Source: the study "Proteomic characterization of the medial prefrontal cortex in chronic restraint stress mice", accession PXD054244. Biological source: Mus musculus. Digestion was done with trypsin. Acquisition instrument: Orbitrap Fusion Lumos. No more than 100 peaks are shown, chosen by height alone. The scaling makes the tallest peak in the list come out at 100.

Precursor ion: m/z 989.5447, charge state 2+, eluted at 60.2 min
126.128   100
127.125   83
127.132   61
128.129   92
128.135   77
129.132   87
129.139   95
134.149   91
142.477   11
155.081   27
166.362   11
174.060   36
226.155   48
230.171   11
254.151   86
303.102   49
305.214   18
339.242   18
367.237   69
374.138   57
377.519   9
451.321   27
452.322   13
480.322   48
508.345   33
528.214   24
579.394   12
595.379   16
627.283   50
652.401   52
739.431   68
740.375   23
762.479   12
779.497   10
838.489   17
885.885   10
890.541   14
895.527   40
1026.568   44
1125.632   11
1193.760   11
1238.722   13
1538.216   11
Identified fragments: 451.321 is y1 +K(tmtpro); 508.345 is y2 +G; 595.379 is y3 +S; 652.401 is y4 +G; 739.431 is y5 +S; 838.489 is y6 +V; 895.527 is y7 +G; 1026.568 is y8 +M; 1125.632 is y9 +V; 1238.722 is y10 +L; 174.060 is b1 +(ac)-M; 303.102 is b2 +E; 374.138 is b3 +A; 528.214 is b5 +PG; 627.283 is b6 +V; 740.375 is b7 +L; 155.081 is internal-PG; 254.151 is internal-PGV; 367.237 is internal-PGVL; 480.322 is internal-PGVLL; 579.394 is internal-PGVLLV; 305.214 is cleaved tag; 126.128 is reporter ion; 127.125 is reporter ion; 127.132 is reporter ion; 128.129 is reporter ion; 128.135 is reporter ion; 129.132 is reporter ion; 129.139 is reporter ion; 134.149 is reporter ion; 452.322 is y1 13C
Likeliest peptide: (ac)-MEAPGVLLVMGVSGSGK(tmtpro) (confidence 0.99)
Calculated monoisotopic mass: 1977.0600 Da
Precursor error: +7.5 ppm
Share of listed intensity explained: 90%
Bonds covered: 15 of 16
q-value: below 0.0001
From protein: Probable gluconokinase (Idnk, Q8R0J8)
Residues: 1-17
Organism: Mus musculus
Observed mass: 1977.075 Da
Order not fixed by the main ion series: P4-G5